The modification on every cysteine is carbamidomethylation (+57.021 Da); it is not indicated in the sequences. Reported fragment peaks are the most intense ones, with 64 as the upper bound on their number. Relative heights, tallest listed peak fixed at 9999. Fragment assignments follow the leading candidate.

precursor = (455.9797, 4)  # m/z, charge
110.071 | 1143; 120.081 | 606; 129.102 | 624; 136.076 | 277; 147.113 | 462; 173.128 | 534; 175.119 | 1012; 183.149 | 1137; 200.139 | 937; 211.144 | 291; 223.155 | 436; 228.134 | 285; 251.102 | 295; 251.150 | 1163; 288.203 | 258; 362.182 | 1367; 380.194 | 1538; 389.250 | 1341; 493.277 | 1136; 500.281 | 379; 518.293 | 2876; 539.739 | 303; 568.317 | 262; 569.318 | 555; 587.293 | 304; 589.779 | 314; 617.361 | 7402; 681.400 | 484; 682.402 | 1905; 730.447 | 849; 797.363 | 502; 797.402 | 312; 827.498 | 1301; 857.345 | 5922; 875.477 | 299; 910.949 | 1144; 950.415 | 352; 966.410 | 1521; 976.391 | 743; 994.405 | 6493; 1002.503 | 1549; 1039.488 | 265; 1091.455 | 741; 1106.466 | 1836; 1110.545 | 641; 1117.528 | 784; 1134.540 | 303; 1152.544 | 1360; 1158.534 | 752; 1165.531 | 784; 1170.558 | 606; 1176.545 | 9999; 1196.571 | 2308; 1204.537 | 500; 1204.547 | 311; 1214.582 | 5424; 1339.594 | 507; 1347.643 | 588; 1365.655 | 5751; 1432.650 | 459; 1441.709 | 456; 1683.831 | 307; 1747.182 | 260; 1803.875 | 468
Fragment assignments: y1 175.119, y2 288.203, y3 389.250, y4 518.293, y5 617.361, y6 730.447, y7 827.498, y9 1117.528, y10 1214.582, y12 1441.709, y14 1683.831, b2 251.150, b3 380.194, b4 493.277, b7 857.345, b8 994.405, b9 1091.455, b10 1204.537, b12 1432.650, y4-H2O 500.281, y10-H2O 1196.571, b3-H2O 362.182, b8-H2O 976.391, a2 223.155, a8 966.410, a10 1176.545, precursor++ 910.949, internal PI-CO 183.149, internal IN-CO 200.139, internal PI 211.144, internal IN 228.134, immonium H 110.071
Candidate sequences:
* HLEINPDHPIVETLR plus a calcium ion in place of two protons (+37.947 Da), site not determined - 0.90
Protein match: Heat shock protein HSP 90-beta (HSP90AB1, P08238)

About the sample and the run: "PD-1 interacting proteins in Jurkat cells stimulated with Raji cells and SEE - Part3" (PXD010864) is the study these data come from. The sample is from Homo sapiens. Sample details: strain: Jurkat T cells with Raji B cells; material: cell lysate; extract: Strep-Tactin affinity purification of PD-1 complexes. Protease: trypsin. The mass spectrometer was Orbitrap Fusion Lumos. Processing: isotope clusters collapsed and converted to charge 1; other peaks left as measured.